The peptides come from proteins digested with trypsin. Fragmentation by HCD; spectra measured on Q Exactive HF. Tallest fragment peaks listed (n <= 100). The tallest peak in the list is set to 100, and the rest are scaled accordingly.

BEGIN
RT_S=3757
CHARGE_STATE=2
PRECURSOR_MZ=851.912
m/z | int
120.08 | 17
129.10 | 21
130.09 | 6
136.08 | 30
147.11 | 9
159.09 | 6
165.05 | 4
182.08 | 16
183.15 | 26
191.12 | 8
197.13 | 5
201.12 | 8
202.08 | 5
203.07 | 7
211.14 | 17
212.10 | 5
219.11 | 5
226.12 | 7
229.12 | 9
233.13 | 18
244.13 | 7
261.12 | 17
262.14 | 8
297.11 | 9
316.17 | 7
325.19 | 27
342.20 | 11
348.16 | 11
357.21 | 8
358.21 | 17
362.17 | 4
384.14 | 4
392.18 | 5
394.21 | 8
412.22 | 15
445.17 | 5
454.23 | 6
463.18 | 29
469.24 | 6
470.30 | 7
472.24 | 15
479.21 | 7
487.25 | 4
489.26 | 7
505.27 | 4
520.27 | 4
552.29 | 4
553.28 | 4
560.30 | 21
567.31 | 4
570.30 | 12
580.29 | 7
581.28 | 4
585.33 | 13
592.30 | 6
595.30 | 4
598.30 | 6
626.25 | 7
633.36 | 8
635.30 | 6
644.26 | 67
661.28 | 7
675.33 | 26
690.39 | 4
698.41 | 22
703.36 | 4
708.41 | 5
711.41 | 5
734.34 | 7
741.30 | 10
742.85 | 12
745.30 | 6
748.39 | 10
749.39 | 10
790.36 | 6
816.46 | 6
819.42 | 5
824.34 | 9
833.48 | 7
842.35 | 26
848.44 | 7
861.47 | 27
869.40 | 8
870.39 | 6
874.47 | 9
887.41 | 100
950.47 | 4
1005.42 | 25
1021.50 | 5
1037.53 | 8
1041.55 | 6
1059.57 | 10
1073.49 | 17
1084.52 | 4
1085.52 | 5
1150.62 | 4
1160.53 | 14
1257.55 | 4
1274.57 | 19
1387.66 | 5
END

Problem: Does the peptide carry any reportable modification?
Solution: None to report.

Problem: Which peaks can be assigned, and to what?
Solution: 136.08: Imm-Y, 182.08: y1, 201.12: a2, 229.12: b2, 297.11: y2, 342.20: int. DLL, 348.16: int. PYS, 357.21: b3, 362.17: int. YPT, 384.14: y3, 454.23: b4-H2O, 463.18: int. PYSD, 470.30: int. KDLL, 472.24: b4, 505.27: int. DLLY, 567.31: b5-H2O, 570.30: b10-NH3(2+), 585.33: b5, 626.25: y5-H2O, 644.26: y5, 698.41: b6, 745.30: y6, 824.34: y7-H2O, 842.35: y7, 861.47: b7, 1005.42: y8, 1041.55: b9-H2O, 1059.57: b9

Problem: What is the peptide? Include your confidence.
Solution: LDKDLLYPTPYSDY - confident, 99%

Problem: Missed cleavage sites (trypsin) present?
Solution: Number missed: 1, directly after K3.